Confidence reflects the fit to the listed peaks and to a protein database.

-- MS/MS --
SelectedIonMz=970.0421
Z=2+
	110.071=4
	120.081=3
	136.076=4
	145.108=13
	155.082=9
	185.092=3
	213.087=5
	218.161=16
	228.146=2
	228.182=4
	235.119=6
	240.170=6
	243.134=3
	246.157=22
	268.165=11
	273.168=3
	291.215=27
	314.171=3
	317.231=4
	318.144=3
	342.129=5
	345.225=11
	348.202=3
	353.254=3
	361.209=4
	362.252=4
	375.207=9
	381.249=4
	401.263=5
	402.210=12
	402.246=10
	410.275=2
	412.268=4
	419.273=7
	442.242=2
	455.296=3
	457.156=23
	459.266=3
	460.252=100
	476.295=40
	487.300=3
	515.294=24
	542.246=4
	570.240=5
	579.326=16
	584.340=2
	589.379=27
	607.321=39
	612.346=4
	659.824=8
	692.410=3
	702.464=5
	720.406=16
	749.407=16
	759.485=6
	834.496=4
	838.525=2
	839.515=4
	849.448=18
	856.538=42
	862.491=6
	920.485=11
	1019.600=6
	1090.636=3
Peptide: (+144.10)-TVDFLEAYPGILGQK(+144.10)
Estimated confidence: very strong, 99%
Modifications: an iTRAQ 4-plex tag on the N-terminus and an iTRAQ 4-plex tag on K15
Calculated mass: 1938.0706 Da
Matched intensity: 73%
Cleavages seen: 14 of 14
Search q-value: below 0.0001
Protein: Peroxisomal acyl-coenzyme A oxidase 3 (Acox3, Q9EPL9)
Position in protein: 485-499
Protein's organism: Mus musculus
Measured neutral mass: 1938.070 Da
Annotated peaks:
| m/z | ion |
|---|---|
| 120.08 | imm(F) |
| 136.08 | imm(Y) |
| 145.11 | tag ion |
| 155.08 | PG internal |
| 218.16 | a1 |
| 243.13 | LE internal |
| 246.16 | b1 |
| 268.17 | PGI internal |
| 291.22 | y1 |
| 314.17 | LEA internal |
| 317.23 | a2 |
| 318.14 | YPG internal |
| 345.23 | b2 |
| 381.25 | PGIL internal |
| 401.26 | y2-18 |
| 402.25 | y2-17 |
| 419.27 | y2 |
| 442.24 | b3-18 |
| 459.27 | y3-17 |
| 460.25 | b3 |
| 476.30 | y3 |
| 579.33 | a4 |
| 589.38 | y4 |
| 607.32 | b4 |
| 692.41 | a5 |
| 702.46 | y5 |
| 720.41 | b5 |
| 759.49 | y6 |
| 839.52 | y7-17 |
| 849.45 | b6 |
| 856.54 | y7 |
| 920.49 | b7 |
| 1019.60 | y8 |
| 1090.64 | y9 |

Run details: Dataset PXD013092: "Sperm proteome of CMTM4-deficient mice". The material is from Mus musculus. Sample details: material: sperm; itraq mix: Cmtm4 knockout and wild type. Enzyme used for proteolysis: trypsin. What were the spectra measured on? Q Exactive.